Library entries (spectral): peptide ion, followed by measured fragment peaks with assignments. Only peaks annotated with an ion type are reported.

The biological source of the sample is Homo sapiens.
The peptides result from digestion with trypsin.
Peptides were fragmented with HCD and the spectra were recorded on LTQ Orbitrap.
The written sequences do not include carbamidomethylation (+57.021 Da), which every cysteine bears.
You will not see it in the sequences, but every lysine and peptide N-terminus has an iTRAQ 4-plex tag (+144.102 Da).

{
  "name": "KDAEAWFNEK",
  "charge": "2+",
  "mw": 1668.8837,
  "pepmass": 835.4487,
  "peaks": [[120.081, 619, "imm F"], [145.108, 1451, "cleaved tag"], [291.216, 10000, "y(1)"], [402.249, 4414, "y(2)-H2O"], [417.307, 561, "b(1)"], [420.258, 3203, "y(2)"], [517.273, 1313, "y(3)-NH3"], [532.336, 5859, "b(2)"], [534.302, 4106, "y(3)"], [603.372, 1187, "b(3)"], [664.342, 456, "y(4)-NH3"], [681.370, 3188, "y(4)"], [704.424, 908, "a(4)"], [732.415, 3635, "b(4)"], [803.452, 2617, "b(5)"], [826.448, 469, "parent-H2O(2+)"], [826.940, 891, "parent-NH3(2+)"], [867.449, 674, "y(5)"], [938.484, 464, "y(6)"]]
}
Posterior probability: 0.99